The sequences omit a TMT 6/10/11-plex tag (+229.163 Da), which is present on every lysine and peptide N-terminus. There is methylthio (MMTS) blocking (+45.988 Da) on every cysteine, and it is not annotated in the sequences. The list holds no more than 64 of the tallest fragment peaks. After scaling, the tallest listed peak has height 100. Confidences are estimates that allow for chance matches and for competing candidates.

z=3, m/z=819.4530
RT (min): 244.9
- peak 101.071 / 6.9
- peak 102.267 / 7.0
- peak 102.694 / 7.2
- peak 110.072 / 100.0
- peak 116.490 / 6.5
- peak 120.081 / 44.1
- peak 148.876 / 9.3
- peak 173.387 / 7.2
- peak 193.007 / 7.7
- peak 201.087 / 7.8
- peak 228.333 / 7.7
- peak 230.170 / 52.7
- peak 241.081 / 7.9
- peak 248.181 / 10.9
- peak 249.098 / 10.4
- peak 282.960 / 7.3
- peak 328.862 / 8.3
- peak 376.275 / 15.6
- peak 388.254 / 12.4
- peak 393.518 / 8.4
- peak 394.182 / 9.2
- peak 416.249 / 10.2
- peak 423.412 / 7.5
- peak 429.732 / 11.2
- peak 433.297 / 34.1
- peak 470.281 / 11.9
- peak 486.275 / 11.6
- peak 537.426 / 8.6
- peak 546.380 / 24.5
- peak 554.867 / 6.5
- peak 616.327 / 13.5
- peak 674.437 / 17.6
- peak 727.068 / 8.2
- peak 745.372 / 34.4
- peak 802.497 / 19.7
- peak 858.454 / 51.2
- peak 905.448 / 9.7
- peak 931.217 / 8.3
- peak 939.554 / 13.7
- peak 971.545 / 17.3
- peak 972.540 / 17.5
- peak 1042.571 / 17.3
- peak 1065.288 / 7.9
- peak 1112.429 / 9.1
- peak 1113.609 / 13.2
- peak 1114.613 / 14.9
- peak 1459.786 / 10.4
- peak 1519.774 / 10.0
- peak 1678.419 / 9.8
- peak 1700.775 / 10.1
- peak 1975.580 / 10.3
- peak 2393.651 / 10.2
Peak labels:
101.071  imm. Q
110.072  imm. H
120.081  imm. F
201.087  internal-AE
230.170  cleaved tag
376.275  y1
388.254  a1
394.182  internal-HQQ
416.249  b1
433.297  y2
470.281  y6 2+
546.380  y3
616.327  b3
674.437  y4
745.372  b4
802.497  y5
858.454  b5
939.554  y6
971.545  b6
972.540  b6 M+1
1042.571  b7
1113.609  b8
1114.613  b8 M+1
Best candidate: WAEELIAAFQEHQQLGK [firm]
Mods: only the fixed ones | Chemical formula: C107[13C]8H176N26[15N]2O31 | Calculated monoisotopic mass: 2455.3265 Da | Matched intensity: 69% | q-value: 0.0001 | Species: Oryctolagus cuniculus | Neutral mass: 2455.337 Da | Order not fixed by the main ion series: A2-E3, F9-E11

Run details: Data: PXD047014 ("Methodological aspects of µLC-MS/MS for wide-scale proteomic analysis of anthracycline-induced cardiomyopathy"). Species sampled: Oryctolagus cuniculus. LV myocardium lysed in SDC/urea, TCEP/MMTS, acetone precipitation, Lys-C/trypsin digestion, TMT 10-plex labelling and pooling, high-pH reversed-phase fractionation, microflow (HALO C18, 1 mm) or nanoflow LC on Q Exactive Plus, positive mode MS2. Sample conditions: strain: New Zealand White; material: left ventricular myocardium; tmt channels: daunorubicin-treated and saline control, 3 animals each. Protease for the digest: trypsin. Precursors were fragmented using HCD.